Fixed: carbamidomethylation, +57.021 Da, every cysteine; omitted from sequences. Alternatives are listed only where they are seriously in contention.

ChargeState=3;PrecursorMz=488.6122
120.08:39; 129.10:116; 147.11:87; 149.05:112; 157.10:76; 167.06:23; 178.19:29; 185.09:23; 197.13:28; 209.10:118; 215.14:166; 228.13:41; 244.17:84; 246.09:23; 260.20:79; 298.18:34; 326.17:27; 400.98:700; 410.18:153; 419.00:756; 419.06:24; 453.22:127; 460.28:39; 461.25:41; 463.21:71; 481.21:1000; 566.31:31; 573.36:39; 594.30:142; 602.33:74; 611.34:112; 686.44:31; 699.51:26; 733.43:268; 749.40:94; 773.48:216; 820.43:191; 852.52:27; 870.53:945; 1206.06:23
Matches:
1. HASNALPSLIEALK (99%)
Modified residues: none
Calculated mass: 1462.8144 Da
Precursor error: +0.3 ppm
Matched intensity: 55%
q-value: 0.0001
Neutral mass: 1462.815 Da
Residues whose order the peaks leave open: H1-A2, S3-N4, E11-A12
Ion assignments: 147.11 y1 +K, 260.20 y2 +L, 460.28 y4 +EA, 573.36 y5 +I, 686.44 y6 +L, 773.48 y7 +S, 870.53 y8 +P, 209.10 b2 +HA, 410.18 b4 +SN, 481.21 b5 +A, 594.30 b6 +L, 129.10 y1-H2O, 852.52 y8-H2O, 463.21 b5-H2O, 453.22 a5, 157.10 int PS-CO, 185.09 int PS, 298.18 int LPS, 611.34 int PSLIEA

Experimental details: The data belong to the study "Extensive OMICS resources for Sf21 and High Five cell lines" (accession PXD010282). Species in the dataset: Spodoptera frugiperda and Trichoplusia ni. Conditions of this sample: strain: High Five; material: cells; extract: tryptic peptides, high pH reversed-phase prefractionated; method: MaxQuant Andromeda peak list, HCD FTMS. Protease: trypsin. The software merged each recognised isotope cluster into one peak at charge 1.